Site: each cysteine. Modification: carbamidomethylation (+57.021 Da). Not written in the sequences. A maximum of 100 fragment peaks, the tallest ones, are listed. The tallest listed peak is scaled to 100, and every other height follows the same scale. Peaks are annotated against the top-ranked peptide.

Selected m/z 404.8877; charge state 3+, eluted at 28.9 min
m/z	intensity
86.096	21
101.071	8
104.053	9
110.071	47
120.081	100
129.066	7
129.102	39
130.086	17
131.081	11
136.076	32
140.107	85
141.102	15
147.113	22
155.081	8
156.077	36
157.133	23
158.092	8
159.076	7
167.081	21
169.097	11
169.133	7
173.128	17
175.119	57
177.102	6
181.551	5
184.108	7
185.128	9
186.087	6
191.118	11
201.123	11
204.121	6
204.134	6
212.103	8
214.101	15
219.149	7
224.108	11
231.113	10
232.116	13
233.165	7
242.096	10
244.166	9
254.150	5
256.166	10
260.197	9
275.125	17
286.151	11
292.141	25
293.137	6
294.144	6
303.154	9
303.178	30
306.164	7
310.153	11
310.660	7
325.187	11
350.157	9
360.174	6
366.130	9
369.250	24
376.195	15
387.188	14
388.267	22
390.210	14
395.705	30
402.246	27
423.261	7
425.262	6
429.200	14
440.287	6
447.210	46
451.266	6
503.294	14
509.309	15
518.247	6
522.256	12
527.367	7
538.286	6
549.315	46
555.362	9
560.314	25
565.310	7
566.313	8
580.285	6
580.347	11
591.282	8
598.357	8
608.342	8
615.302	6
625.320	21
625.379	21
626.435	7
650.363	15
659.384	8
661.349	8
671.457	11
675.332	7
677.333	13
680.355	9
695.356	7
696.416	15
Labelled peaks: 156.077 is y1; 293.137 is y2; 350.157 is y3; 447.210 is y4; 224.108 is y4 2+; 518.247 is y5; 615.302 is y6; 387.188 is y8 2+; 185.128 is b2; 369.250 is b3; 440.287 is b4; 598.357 is b6; 275.125 is y2-H2O; 429.200 is y4-H2O; 423.261 is b4-NH3; 509.309 is b5-H2O; 580.347 is b6-H2O; 157.133 is a2; 292.141 is internal-PGH; 86.096 is imm(L/I); 110.071 is imm(H)
Putative peptide: ALK[+56.0262]ASAPAPGHH
Probability: 80%
Runners-up: n/a

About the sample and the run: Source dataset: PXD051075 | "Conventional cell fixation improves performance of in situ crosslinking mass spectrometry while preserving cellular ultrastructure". Species in the dataset: Escherichia coli and Homo sapiens. Live, formaldehyde-fixed or fixed+permeabilized A549 cells labeled with 1 mM NHS ester for 30 min, Tris-quenched, formaldehyde reversed by boiling, SP3 cleanup, trypsin digest, C18 ZipTip; nanoLC C18 50 cm, Orbitrap Eclipse DDA stepped HCD. The enzyme used for digestion was trypsin. Tandem mass spectra were obtained on Orbitrap Eclipse by means of HCD fragmentation.